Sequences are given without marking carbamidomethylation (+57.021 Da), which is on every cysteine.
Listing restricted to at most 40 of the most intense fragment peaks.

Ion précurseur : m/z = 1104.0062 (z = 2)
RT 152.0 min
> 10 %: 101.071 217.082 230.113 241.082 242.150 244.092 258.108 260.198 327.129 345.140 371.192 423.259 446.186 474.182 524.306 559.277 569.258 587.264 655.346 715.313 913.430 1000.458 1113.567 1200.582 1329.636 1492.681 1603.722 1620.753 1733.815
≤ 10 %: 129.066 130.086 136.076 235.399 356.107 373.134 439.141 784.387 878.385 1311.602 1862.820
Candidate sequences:
1. TDQELQYESLSEEMTYLK 99%
Molecular formula: C95H147N21O37S
Precursor error: -0.4 ppm
Backbone bonds with an ion: 14 of 17
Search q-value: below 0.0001
From protein: Keratin, type I cytoskeletal 28 (KRT28, Q7Z3Y7)
Position in protein: 208-225
Species: Homo sapiens
Precursor neutral mass: 2205.998 Da
Fragment matches:
- y12, 1492.681
- b4, 474.182
- y10, 1200.582
- b3, 345.140
- imm. Q, 101.071
- int(QE), 258.108
- y13, 1620.753
- y8, 1000.458
- int(QEL), 371.192
- y4, 524.306
- y14, 1733.815
- b5, 587.264
- b2, 217.082
- y5, 655.346
- y3, 423.259
- a4, 446.186
- b5-H2O, 569.258
- y13-NH3, 1603.722
- y2, 260.198
- b3-H2O, 327.129
- int(LQ), 242.150
- int(DQ), 244.092
- y7, 913.430
- int(QE-CO), 230.113
- imm. Y, 136.076
- int(DQE), 373.134
- y6, 784.387
- y11-H2O, 1311.602
- y1-NH3, 130.086
- b7, 878.385

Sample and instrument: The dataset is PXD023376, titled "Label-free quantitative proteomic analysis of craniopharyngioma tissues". Sample source (organism): Homo sapiens. Sample conditions: material: tumor tissue; clinical group: adamantinomatous craniopharyngioma. Proteolytic enzyme: trypsin. The instrument in this experiment was Q Exactive Plus; ions were fragmented by HCD.